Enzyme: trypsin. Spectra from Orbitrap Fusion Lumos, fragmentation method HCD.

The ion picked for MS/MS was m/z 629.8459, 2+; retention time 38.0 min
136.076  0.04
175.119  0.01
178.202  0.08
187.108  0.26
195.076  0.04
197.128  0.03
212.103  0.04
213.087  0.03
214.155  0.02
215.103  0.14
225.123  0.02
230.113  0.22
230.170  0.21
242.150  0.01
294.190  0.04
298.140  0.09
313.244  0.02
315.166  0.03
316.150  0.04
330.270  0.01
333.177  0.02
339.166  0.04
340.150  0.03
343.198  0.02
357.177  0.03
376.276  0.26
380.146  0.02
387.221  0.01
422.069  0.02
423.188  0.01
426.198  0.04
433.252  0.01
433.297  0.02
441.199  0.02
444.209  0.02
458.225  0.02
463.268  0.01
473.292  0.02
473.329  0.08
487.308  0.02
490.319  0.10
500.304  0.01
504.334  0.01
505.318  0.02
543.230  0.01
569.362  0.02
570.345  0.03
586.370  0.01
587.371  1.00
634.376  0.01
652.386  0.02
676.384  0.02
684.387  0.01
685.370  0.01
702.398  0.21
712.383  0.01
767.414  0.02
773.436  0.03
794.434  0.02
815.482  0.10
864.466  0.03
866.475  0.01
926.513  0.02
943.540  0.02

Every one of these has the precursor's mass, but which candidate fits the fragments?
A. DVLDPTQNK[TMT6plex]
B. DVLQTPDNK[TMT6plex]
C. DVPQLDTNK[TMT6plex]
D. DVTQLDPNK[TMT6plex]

Select D (DVTQLDPNK[TMT6plex]).

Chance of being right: 99%
What each peak is: 376.276 is y1, 490.319 is y2, 587.371 is y3, 702.398 is y4, 815.482 is y5, 943.540 is y6, 215.103 is b2, 316.150 is b3, 444.209 is b4, 473.292 is y2-NH3, 569.362 is y3-H2O, 570.345 is y3-NH3, 684.387 is y4-H2O, 685.370 is y4-NH3, 926.513 is y6-NH3, 463.268 is y6-H2O²⁺, 298.140 is b3-H2O, 426.198 is b4-H2O, 187.108 is a2, 212.103 is PN internal, 213.087 is DP internal, 214.155 is QL-CO internal, 230.113 is TQ internal, 242.150 is QL internal, 343.198 is TQL internal, 357.177 is QLD internal, 458.225 is TQLD internal, 230.170 is intact tag